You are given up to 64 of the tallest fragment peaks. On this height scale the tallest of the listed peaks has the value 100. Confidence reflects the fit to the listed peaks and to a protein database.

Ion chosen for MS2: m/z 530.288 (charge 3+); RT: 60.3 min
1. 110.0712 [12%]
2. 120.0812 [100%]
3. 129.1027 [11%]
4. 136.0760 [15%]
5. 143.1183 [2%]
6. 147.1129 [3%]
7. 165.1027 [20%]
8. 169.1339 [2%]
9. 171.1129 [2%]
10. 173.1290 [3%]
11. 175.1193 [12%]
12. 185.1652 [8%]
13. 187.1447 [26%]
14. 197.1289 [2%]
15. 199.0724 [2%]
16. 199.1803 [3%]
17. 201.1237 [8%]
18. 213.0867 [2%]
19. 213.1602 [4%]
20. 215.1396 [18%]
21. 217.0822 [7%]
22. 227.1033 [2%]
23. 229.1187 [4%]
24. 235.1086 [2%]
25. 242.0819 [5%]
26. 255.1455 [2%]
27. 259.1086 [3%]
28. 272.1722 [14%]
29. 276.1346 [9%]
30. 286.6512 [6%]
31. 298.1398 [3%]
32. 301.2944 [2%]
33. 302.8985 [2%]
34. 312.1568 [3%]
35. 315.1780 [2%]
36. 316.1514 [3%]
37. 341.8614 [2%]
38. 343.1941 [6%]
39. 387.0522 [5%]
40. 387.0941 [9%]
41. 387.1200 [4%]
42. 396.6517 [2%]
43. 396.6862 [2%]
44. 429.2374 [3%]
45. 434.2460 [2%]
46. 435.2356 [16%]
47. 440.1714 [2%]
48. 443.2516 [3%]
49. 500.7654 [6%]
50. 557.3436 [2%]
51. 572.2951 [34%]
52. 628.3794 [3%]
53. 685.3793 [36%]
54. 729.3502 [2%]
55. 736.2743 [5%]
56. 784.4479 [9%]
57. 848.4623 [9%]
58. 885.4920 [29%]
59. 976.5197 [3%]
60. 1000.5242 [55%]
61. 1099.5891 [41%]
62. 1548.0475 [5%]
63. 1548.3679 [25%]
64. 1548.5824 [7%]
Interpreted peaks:
175.1193	y1 +R
272.1722	y2 +P
435.2356	y3 +Y
572.2951	y4 +H
286.6512	y4++
685.3793	y5 +L
343.1941	y5++
784.4479	y6 +V
885.4920	y7 +T
443.2516	y7++
1000.5242	y8 +D
500.7654	y8++
1099.5891	y9 +V
276.1346	b2 +FQ
255.1455	y2-NH3
434.2460	y7-H2O++
259.1086	b2-NH3
173.1290	internal TV-CO
185.1652	internal LV-CO
187.1447	internal TL-CO
197.1289	internal TL-H2O
199.0724	internal DT-H2O
201.1237	internal TV
213.1602	internal LV
215.1396	internal TL
217.0822	internal DT
298.1398	internal VDT-H2O
316.1514	internal VDT
429.2374	internal TLVD
110.0712	H immonium
120.0812	F immonium
136.0760	Y immonium
Best hit: FQTLVDTVLHYPR
Certainty: high
Theoretical neutral mass: 1587.8409 Da | Order not fixed by the main ion series: F1-Q2, T3-L4

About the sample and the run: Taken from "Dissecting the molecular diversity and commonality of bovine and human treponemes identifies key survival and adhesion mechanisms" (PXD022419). The sample: organism: Treponema phagedenis; material: cell pellet. Proteolysis: trypsin. Mass spectrometer used: Q Exactive.